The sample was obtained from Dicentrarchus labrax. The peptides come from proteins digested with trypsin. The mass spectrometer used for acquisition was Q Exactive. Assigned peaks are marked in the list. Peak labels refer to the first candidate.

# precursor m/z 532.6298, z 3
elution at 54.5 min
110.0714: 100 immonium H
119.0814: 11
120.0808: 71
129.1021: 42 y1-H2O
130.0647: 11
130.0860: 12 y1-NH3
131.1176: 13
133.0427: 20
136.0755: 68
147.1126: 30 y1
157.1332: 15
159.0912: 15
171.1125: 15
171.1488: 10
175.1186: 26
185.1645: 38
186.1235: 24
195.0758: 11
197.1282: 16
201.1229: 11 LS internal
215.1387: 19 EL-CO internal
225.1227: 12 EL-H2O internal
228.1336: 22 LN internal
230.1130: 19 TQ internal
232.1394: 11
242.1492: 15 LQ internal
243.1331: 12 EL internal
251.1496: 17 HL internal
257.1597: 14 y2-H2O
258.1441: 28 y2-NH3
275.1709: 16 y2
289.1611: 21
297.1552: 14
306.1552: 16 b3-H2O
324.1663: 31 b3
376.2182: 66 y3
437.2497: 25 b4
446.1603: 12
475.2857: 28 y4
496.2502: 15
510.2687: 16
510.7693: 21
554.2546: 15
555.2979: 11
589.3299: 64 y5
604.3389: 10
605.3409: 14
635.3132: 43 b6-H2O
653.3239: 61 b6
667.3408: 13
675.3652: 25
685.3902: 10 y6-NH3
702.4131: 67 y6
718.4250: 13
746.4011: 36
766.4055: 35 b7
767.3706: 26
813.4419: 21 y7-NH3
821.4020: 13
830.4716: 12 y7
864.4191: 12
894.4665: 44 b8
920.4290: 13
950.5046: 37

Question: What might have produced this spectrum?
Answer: VSHLSELQLNVTQK (0.99)

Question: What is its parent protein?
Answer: Ferroptosis suppressor protein 1 (aifm2, A0A8C4I1C3), residues 196 to 209.

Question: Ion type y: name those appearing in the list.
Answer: y1, y2, y3, y4, y5, y6 and y7.

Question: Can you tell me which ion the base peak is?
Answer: For m/z 110.0714, the assignment is immonium H: the immonium ion of histidine.

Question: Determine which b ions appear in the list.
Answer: b3, b4, b6, b7 and b8.